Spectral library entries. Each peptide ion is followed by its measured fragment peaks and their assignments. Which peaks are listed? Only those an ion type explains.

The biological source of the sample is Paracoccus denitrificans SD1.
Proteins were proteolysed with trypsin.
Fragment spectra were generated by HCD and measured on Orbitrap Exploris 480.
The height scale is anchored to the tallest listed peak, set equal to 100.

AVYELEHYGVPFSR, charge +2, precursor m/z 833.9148
506.272 / 100.0 y4 | 962.483 / 82.1 y8 | 662.362 / 79.7 y6 | 825.423 / 78.4 y7 |
1091.526 / 54.9 y9 | 136.076 / 50.3 Imm-Y | 749.362 / 39.8 y12^2 isotope | 748.861 / 39.6 y12^2 |
293.113 / 35.5 internal-YE | 463.218 / 34.8 b4 | 1204.610 / 29.7 y10 | 143.118 / 28.3 a2 |
481.746 / 27.0 y8^2 | 334.176 / 25.4 b3 | 842.405 / 23.7 b7 | 1161.557 / 23.5 b10 |
171.113 / 22.4 b2 | 1005.465 / 17.1 b8 | 175.119 / 15.9 y1 | 1333.648 / 15.8 y11 |
1062.490 / 15.6 b9 | 1496.722 / 15.6 y12 | 602.808 / 14.5 y10^2 | 576.302 / 12.6 b5 |
667.329 / 11.8 y11^2 | 605.340 / 11.6 y5 | 435.223 / 11.5 a4 | 814.408 / 11.1 a7 |
705.345 / 10.8 b6 | 489.246 / 10.7 y4-17 | 406.196 / 10.7 internal-YEL | 262.151 / 7.5 y2 |
265.118 / 7.3 internal-YE-28 | 798.398 / 6.8 y13^2 | 548.308 / 6.5 a5 | 546.267 / 6.4 y9^2 |
824.910 / 5.8 prec-18^2 | 977.470 / 5.5 a8
ID confidence: 99%

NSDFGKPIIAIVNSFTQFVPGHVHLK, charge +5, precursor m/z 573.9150
787.458 / 100.0 y7 | 394.232 / 40.9 y7^2 | 1043.550 / 26.4 b10 | 230.113 / 21.5 internal-TQ |
202.082 / 21.2 b2 | 522.282 / 16.6 b10^2 | 631.856 / 15.0 y11^2 | 377.182 / 14.8 internal-FTQ |
1033.592 / 13.1 y9 | 886.525 / 11.9 y8 | 1156.627 / 11.5 b11 | 859.432 / 9.4 b8 |
972.515 / 7.7 b9 | 443.766 / 5.2 y8^2 | 578.823 / 4.9 b11^2 | 641.351 / 4.8 internal-PGHVHL |
397.254 / 4.7 y3 | 496.324 / 4.6 y4 | 214.118 / 4.2 internal-VN | 260.197 / 3.9 y2 |
486.758 / 3.7 b9^2 | 528.265 / 3.5 internal-PGHVH | 797.428 / 3.3 y14-18^2 isotope | 317.107 / 3.1 b3 |
375.203 / 3.1 internal-QFV | 517.303 / 3.0 y9^2 | 796.922 / 3.0 y14-18^2 | 1025.540 / 2.9 b10-18 |
581.334 / 2.8 y10^2
ID confidence: 99%

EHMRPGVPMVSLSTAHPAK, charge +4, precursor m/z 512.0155
737.393 / 100.0 y15-18^2 | 711.378 / 63.0 y7 | 315.203 / 46.2 y3 | 807.391 / 46.1 b7 |
518.247 / 37.0 b9^2 | 789.381 / 36.4 b7-18 | 452.726 / 32.0 b8^2 | 397.185 / 27.4 internal-STAH |
602.291 / 23.5 b11-18^2 | 624.347 / 22.3 y6 | 404.200 / 21.7 b7^2 | 567.781 / 21.0 b10^2 |
395.195 / 19.9 b7-18^2 | 911.494 / 19.4 y9 | 523.299 / 16.0 y5 | 229.100 / 15.6 internal-PM |
611.295 / 15.1 b11^2 | 509.240 / 14.4 b9-18^2 | 452.261 / 14.2 y4 | 1035.487 / 13.7 b9 |
201.106 / 13.7 internal-PM-28 | 267.108 / 12.9 b2 | 824.462 / 12.9 y8 | 356.193 / 11.5 y7^2 |
249.099 / 10.7 b2-18 | 443.720 / 10.7 b8-18^2 | 345.660 / 10.0 b6-18^2 | 434.250 / 9.7 y4-18 |
779.397 / 9.5 a7 | 187.108 / 9.1 internal-VS | 147.113 / 8.9 y1
ID confidence: 99%

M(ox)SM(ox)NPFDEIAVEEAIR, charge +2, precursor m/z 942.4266
1388.704 / 100.0 y12 | 787.430 / 56.0 y7 | 1029.560 / 32.3 y9 | 1144.584 / 31.0 y10 |
617.327 / 29.3 y5 | 1502.746 / 24.9 y13 | 496.155 / 24.6 b4 | 900.510 / 20.1 y8 |
716.396 / 18.0 y6 | 175.119 / 17.9 y1 | 382.111 / 15.1 b3 | 1291.651 / 15.1 y11 |
468.157 / 13.2 a4 | 235.074 / 12.8 b2 | 284.196 / 11.0 internal-IAV | 432.156 / 9.0 b4-64 |
318.111 / 8.8 b3-64 | 488.283 / 8.8 y4 | 262.086 / 5.0 internal-M(ox)N | 359.239 / 4.9 y3 |
695.357 / 4.9 y12^2 isotope | 694.857 / 4.2 y12^2 | 288.203 / 3.9 y2
ID confidence: 99%